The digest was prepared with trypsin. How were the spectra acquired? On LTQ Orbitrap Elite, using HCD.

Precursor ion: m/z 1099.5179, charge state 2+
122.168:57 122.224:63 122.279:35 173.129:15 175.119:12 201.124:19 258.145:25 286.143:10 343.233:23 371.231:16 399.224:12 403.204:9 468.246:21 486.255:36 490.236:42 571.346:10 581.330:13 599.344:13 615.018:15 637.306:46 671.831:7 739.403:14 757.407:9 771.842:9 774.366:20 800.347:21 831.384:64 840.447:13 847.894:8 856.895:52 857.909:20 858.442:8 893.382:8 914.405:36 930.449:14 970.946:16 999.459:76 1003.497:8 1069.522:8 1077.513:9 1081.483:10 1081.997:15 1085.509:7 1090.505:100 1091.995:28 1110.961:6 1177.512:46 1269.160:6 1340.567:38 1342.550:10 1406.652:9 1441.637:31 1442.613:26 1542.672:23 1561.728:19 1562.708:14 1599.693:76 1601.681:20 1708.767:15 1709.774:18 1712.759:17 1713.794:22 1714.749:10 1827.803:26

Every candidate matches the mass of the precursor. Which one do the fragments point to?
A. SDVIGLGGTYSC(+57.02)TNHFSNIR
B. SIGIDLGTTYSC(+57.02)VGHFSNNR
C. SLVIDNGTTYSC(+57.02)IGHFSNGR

Answer: B

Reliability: almost certain
Annotated peaks: 173.13: a2, 175.12: y1, 201.12: b2, 258.15: b3, 343.23: a4, 371.23: b4, 399.22: int IGID, 403.20: y3, 468.25: b5-H2O, 486.26: b5, 490.24: y4, 571.35: a6, 581.33: b6-H2O, 599.34: b6, 637.31: y5, 739.40: b8-H2O, 757.41: b8, 771.84: y13^2+, 774.37: y6, 800.35: y14^2+, 831.38: y7, 840.45: b9-H2O, 847.89: y15-H2O^2+, 856.90: y15^2+, 858.44: b9, 914.41: y16^2+, 930.45: y8, 970.95: y17^2+, 999.46: y18^2+, 1003.50: b10-H2O, 1177.51: y10, 1340.57: y11, 1406.65: b14-H2O, 1441.64: y12, 1542.67: y13, 1561.73: b15, 1599.69: y14, 1712.76: y15, 1827.80: y16